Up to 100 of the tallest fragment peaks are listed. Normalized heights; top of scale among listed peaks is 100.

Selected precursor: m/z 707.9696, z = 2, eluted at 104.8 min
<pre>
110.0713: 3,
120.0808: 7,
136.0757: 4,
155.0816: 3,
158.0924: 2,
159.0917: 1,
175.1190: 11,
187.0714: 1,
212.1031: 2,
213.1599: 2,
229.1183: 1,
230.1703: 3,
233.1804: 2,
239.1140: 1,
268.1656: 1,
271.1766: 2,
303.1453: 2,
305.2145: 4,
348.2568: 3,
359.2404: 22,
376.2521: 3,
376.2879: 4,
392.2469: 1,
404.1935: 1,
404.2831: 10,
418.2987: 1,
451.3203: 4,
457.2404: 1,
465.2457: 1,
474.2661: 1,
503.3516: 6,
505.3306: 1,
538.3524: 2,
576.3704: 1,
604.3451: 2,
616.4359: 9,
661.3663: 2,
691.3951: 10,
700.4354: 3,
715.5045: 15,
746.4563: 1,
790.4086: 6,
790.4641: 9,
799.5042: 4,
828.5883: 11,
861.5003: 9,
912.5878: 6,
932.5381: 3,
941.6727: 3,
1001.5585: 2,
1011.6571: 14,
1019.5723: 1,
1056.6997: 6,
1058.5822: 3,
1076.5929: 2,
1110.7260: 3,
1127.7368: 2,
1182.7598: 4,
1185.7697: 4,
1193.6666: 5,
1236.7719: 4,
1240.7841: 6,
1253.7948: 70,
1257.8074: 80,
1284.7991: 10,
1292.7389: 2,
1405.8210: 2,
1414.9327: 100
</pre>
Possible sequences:
  [TMTpro]-VVLVLIDALR	99%
Modifications: a TMTpro tag on the N-terminus | Theoretical neutral mass: 1413.9244 Da | Precursor error: +0.2 ppm | Explained intensity: 45% | Bond coverage: 9 of 9 | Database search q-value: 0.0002
Fragment assignments:
158.0924,y1-NH3
175.1190,y1
271.1766,y2-NH3
305.2145,intact tag
359.2404,y3
376.2879,a1
404.2831,b1
457.2404,y4-NH3
474.2661,y4
503.3516,b2
616.4359,b3
700.4354,y6
715.5045,b4
799.5042,y7
828.5883,b5
912.5878,y8
941.6727,b6
1011.6571,y9
1056.6997,b7
1127.7368,b8
1414.9327,precursor

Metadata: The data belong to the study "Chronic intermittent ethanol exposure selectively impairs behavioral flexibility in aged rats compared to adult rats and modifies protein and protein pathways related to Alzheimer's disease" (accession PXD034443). Organism of origin: Rattus norvegicus. Sample details: material: hippocampus; time: aged (70 weeks old at start); tmt mix: ethanol gavage and water gavage rats; fraction: 7. Digest: trypsin. Which instrument? Q Exactive HF.